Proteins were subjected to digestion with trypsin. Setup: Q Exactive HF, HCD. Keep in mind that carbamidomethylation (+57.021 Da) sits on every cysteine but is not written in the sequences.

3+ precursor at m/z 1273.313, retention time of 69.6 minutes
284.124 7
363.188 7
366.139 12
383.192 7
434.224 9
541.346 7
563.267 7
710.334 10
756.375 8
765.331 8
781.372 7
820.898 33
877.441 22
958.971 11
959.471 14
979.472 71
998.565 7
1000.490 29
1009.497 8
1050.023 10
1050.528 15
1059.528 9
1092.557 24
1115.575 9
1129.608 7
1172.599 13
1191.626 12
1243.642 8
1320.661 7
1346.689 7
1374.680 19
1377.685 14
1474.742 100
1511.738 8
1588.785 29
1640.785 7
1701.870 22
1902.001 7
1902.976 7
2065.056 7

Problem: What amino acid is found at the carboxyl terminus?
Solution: Residue: lysine (K).

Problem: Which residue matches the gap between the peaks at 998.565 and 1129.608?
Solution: Peak-to-peak difference 131.043; matches methionine (M), residue mass 131.040.

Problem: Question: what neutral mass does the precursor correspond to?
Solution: M = (m/z − 1.00728) × 3 = 3816.917 Da.

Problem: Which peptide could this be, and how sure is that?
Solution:
1. LGTIRPSSSVMNMHEIYTVLNPGEVLPTAFEASEK [firm]

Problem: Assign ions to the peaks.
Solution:
363.188	y3
434.224	y4
563.267	y5
710.334	y6
781.372	y7
979.472	y9
1092.557	y10
1191.626	y11
1320.661	y12
1377.685	y13
1474.742	y14
1588.785	y15
1701.870	y16
1902.001	y18
2065.056	y19
541.346	b5
998.565	b10
1129.608	b11
1243.642	b12
1374.680	b13
1511.738	b14
756.375	b14 2+
1640.785	b15
820.898	b15 2+
877.441	b16 2+
958.971	b17 2+
1009.497	b18 2+
1115.575	b20 2+
1172.599	b21 2+
1000.490	b18-H2O 2+
1050.023	b19-H2O 2+
1050.528	b19-NH3 2+
1346.689	a13
284.124	internal PGE
383.192	internal PGEV
959.471	b17 2+ 13C

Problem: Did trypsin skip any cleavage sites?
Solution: No site was missed.

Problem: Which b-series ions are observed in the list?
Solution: b5, b10, b11, b12, b13, b14, b15, b16, b17, b18, b20 and b21.

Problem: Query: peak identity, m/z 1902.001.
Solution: The peak at m/z 1902.001 belongs to y18, i.e. the last 18 residues (TVLNPGEVLPTAFEASEK), charge 1+.